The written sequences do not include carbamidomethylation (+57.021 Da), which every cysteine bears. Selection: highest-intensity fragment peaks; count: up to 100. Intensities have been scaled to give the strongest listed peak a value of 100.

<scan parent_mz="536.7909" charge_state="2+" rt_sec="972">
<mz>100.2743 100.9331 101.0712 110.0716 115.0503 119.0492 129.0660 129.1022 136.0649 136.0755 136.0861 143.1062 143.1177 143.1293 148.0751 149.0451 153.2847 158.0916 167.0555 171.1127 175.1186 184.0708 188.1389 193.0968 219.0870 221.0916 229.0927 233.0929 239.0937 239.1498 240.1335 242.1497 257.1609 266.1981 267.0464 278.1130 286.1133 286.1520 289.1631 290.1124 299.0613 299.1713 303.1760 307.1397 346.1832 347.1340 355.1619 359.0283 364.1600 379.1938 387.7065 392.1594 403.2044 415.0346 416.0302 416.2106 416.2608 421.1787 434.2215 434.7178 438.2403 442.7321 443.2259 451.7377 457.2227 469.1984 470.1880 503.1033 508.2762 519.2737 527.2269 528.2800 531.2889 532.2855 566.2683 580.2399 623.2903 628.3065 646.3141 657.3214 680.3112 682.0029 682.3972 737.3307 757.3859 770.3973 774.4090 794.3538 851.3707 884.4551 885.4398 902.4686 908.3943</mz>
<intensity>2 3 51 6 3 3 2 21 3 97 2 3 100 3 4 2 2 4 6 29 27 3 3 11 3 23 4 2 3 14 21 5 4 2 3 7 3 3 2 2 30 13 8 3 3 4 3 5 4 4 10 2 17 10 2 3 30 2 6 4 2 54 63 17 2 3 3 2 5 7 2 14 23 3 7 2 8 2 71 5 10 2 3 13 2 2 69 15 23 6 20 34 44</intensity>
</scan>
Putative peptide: GIQKDDIQR - very strong
Precursor mass error: -0.0 ppm
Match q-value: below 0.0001
Precursor neutral mass: 1071.567 Da
Stretches of unproven order: none
Marked peaks: Q immonium 101.07; a2 143.12; y1-NH3 158.09; b2 171.11; y1 175.12; internal-IQ 242.15; internal-QK 257.16; y2-NH3 286.15; b3 299.17; y2 303.18; y6-NH3^2+ 379.19; y6^2+ 387.71; y3 416.26; y7-H2O^2+ 442.73; y7-NH3^2+ 443.23; y7^2+ 451.74; y8^2+ 508.28; precursor-NH3^2+ 528.28; y4 531.29; y5-H2O 628.31; y5 646.31; b6 657.32; y6-NH3 757.39; b7 770.40; y6 774.41; y7-H2O 884.46; y7-NH3 885.44; y7 902.47
Likely interfering peptide: YGGGGGGYGGNR (2+), giving b2 221.09; b3 278.11; y2 289.16; y3 346.18; y4 403.20; y5 566.27; y6 623.29; y7 680.31; y8 737.33; y9 794.35; y10 851.37; y11 908.39

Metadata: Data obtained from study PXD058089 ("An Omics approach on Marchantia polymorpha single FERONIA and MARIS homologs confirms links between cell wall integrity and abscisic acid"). The sample was obtained from Marchantia polymorpha. Conditions of this sample: run type: fraction series; material: thallus with rhizoids; pooled conditions: Tak-1, Tak-2, Mpfer-1, Mpmri-1; extract: strong cation exchange fractionation; fraction: SCX fraction 8. Proteolytic enzyme: trypsin. Recorded with HCD fragmentation (instrument: Q Exactive Plus).